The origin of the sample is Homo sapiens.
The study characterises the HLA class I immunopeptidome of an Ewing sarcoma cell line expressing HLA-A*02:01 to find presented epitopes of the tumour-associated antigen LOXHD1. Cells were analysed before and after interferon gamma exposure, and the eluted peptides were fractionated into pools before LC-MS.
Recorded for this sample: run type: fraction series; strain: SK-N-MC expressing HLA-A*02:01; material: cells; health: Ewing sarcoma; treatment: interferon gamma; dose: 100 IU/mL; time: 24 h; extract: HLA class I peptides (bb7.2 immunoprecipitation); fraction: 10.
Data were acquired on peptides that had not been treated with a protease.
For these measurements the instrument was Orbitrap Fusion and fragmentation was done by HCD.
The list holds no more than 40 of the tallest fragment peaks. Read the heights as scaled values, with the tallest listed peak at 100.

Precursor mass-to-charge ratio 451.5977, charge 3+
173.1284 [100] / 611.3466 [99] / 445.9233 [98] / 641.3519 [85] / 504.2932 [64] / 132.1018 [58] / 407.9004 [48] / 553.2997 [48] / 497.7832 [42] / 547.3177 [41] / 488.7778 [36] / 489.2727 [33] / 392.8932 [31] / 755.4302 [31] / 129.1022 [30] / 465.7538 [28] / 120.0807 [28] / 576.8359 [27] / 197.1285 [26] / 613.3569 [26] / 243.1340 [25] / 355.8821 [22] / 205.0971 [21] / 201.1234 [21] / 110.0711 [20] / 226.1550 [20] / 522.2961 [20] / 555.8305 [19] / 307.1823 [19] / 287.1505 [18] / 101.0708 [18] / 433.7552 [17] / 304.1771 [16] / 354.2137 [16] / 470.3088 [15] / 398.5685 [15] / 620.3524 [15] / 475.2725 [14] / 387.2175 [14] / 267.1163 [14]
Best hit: SLFRHPKQVQL
Confidence in the match: 99%
Mods: none; Calculated monoisotopic mass: 1351.7725 Da; Matched intensity: 67%; Bonds covered: 7 of 10; Organism: Homo sapiens; Order not fixed by the main ion series: S1-L2, F3-R4, P6-K7
Fragment annotation: 101.0708 is imm(Q), 110.0711 is imm(H), 120.0807 is imm(F), 132.1018 is y(1), 173.1284 is a(2), 201.1234 is b(2), 226.1550 is internal PK, 243.1340 is y(2)-NH3, 304.1771 is internal FR, 354.2137 is internal PKQ, 433.7552 is b(7) 2+, 445.9233 is prec-NH3 3+, 488.7778 is b(8)-H2O 2+, 489.2727 is b(8)-NH3 2+, 497.7832 is b(8) 2+, 504.2932 is b(4), 547.3177 is b(9) 2+, 576.8359 is y(9) 2+, 611.3466 is b(10) 2+, 613.3569 is a(5), 641.3519 is b(5)